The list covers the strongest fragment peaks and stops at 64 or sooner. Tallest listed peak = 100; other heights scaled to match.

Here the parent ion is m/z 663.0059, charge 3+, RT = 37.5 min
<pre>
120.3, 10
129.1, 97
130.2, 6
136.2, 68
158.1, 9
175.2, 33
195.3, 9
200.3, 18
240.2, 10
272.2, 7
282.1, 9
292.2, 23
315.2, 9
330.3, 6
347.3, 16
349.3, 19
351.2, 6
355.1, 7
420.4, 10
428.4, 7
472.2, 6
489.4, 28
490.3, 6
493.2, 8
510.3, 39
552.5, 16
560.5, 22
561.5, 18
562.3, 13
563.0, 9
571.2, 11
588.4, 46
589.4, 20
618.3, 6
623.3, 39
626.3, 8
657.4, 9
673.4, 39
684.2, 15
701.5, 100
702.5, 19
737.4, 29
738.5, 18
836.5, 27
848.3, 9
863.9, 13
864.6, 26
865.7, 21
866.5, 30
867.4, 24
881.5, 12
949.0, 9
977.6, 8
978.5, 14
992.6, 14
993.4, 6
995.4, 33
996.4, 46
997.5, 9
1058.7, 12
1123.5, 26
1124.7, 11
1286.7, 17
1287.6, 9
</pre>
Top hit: unknown

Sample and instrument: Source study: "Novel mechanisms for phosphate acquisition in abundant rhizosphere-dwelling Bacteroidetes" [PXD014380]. Species: Flavobacterium sp. 316. Sample details: strain: DSM2064 (UW101); treatment: phosphate deplete; dose: 50 µM KH2PO4; medium: Minimal A medium with glucose. Cleavage enzyme: trypsin. Analysis was carried out on Orbitrap Fusion ETD. Fragment m/z values are accurate only to about 0.5.